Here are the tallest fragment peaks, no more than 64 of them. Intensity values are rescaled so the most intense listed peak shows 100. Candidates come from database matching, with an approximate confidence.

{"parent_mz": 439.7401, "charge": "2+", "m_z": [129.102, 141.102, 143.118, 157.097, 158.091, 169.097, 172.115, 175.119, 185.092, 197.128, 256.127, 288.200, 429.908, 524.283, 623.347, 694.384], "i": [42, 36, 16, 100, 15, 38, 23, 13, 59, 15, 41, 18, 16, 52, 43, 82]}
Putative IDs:
#1 SPAVTTFR, 0.99
Modifications: none
Calculated mass: 877.4658 Da
Precursor error: -0.1 ppm
Explained intensity: 79%
Bond coverage: 4 of 7
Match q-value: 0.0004
Measured neutral mass: 877.466 Da
Order not shown by the fragments: S1-P2, T5-F7
Identified fragments: 141.102: internal-PA-CO; 157.097: a2; 158.091: y1-NH3; 169.097: internal-PA; 175.119: y1; 185.092: b2; 256.127: b3; 524.283: y4; 623.347: y5; 694.384: y6

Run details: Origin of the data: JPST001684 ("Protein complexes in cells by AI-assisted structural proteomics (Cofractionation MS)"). Organism: Bacillus subtilis subsp. subtilis str. 168. The sample: strain: 168. Protein digestion was performed with trypsin. Recorded on Q Exactive.